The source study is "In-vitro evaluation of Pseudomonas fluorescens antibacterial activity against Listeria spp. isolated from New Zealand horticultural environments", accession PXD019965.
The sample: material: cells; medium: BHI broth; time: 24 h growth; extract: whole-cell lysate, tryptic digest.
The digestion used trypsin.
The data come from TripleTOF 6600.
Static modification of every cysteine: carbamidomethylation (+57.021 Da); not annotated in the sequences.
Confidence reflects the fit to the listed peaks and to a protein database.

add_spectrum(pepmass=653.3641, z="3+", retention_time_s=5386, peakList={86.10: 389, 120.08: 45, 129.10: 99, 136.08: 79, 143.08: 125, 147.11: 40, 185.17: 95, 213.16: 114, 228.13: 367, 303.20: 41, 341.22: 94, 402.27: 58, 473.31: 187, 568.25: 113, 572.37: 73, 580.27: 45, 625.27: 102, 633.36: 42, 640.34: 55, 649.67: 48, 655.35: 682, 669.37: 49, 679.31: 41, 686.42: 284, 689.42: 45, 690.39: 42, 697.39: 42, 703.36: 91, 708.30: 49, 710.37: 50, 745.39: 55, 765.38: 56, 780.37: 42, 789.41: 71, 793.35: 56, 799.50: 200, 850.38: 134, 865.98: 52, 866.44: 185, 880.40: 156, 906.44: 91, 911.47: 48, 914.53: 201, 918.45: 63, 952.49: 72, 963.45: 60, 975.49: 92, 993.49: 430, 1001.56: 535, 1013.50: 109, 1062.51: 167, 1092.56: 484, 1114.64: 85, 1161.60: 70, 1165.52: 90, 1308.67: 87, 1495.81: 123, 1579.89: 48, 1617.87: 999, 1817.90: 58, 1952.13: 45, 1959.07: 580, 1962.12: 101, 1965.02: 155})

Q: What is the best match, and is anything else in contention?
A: LNIPVIFVSGGPMEAGKTK (99%)

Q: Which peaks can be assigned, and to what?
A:
y1 147.11
y6 633.36
y9 918.45
y10 975.49
y11 1062.51
y12 1161.60
y13 1308.67
y16 1617.87
y17²⁺ 865.98
b2 228.13
b3 341.22
y1-H2O 129.10
imm(L/I) 86.10

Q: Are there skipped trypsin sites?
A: Yes, 1; the enzyme did not cut after K17.

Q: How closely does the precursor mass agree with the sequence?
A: Theoretical m/z 653.3642; mass error -0.1 ppm.